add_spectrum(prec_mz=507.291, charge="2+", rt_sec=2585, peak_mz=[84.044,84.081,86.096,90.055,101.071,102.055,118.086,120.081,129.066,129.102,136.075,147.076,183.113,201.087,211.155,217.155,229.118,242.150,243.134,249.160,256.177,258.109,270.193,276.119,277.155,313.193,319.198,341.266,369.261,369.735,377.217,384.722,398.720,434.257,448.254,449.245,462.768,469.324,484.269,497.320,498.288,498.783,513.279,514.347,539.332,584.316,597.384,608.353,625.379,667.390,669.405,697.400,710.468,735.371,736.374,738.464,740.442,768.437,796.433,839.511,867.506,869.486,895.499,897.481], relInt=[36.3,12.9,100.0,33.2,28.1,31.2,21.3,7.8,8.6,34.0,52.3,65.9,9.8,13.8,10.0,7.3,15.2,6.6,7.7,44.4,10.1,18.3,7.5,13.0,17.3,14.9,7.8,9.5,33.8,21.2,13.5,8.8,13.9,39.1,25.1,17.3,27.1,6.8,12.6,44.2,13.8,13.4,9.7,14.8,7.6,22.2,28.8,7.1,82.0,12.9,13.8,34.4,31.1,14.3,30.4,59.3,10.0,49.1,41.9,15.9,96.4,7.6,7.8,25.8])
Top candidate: RVIQQLEGA (99%)
Theoretical neutral mass: 1012.5665 Da; Bonds covered: 7 of 8; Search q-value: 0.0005; Order taken from the database: R1-V2
Explained peaks: 84.044 is immonium E-H2O, 86.096 is immonium L/I, 90.055 is y1, 101.071 is immonium Q, 102.055 is immonium E, 129.066 is y2-H2O, 147.076 is y2, 242.150 is int(IQ), 243.134 is int(LE), 249.160 is b4++, 256.177 is b2, 258.109 is y3-H2O, 276.119 is y3, 313.193 is b5++, 341.266 is a3, 369.261 is b3, 369.735 is b6++, 434.257 is b7++, 462.768 is b8++, 469.324 is a4, 497.320 is b4, 498.288 is parent-H2O++, 498.783 is parent-NH3++, 597.384 is a5, 608.353 is b5-NH3, 625.379 is b5, 710.468 is a6, 738.464 is b6, 839.511 is a7, 867.506 is b7
Further peaks fit a co-eluting peptide: RVQEAIAEV [z=2] - 118.086 is y1, 513.279 is b4, 584.316 is b5, 697.400 is b6, 768.437 is b7, 897.481 is b8

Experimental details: The analysed material came from Homo sapiens. Experimental condition: run type: fraction series; strain: SK-N-MC expressing HLA-A*02:01; material: cells; health: Ewing sarcoma; treatment: interferon gamma; dose: 100 IU/mL; time: 24 h; extract: HLA class I peptides (bb7.2 immunoprecipitation); fraction: 4. There was no protease digestion in this experiment. Spectra from Orbitrap Fusion, fragmentation method HCD.